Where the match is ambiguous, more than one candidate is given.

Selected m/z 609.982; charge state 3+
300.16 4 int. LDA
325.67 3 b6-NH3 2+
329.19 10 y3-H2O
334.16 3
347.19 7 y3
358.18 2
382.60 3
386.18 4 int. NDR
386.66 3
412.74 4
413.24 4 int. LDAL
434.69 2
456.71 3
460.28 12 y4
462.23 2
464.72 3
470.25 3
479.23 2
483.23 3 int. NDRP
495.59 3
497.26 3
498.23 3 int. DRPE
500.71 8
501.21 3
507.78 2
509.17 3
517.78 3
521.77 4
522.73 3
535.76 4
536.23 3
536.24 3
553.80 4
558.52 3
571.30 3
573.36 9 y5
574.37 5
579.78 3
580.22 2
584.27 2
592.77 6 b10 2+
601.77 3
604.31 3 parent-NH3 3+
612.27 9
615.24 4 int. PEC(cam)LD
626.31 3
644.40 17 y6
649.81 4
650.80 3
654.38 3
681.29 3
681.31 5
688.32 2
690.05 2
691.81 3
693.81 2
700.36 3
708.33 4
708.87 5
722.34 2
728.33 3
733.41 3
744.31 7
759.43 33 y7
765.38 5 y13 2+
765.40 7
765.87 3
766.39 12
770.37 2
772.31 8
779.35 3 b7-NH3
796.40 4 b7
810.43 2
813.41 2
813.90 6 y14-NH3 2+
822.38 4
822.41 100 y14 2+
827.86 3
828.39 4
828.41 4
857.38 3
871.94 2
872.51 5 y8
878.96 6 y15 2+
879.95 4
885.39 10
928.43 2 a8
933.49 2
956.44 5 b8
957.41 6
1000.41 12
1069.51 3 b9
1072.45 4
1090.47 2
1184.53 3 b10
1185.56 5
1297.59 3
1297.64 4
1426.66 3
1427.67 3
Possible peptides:
1. AINDRPEC(cam)LDALIEAK (confident, 99%)
Mods: carbamidomethylation on C8
Backbone bonds with an ion: 10 of 15
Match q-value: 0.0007
Neutral mass: 1826.924 Da

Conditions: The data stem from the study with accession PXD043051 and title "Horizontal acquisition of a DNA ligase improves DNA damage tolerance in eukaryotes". Material from Adineta vaga was analysed. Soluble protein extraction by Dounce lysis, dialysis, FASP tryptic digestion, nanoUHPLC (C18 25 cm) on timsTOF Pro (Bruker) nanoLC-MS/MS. Sample details: material: whole animal soluble protein extract. Proteins were digested with trypsin. Instrument of acquisition: timsTOF Pro.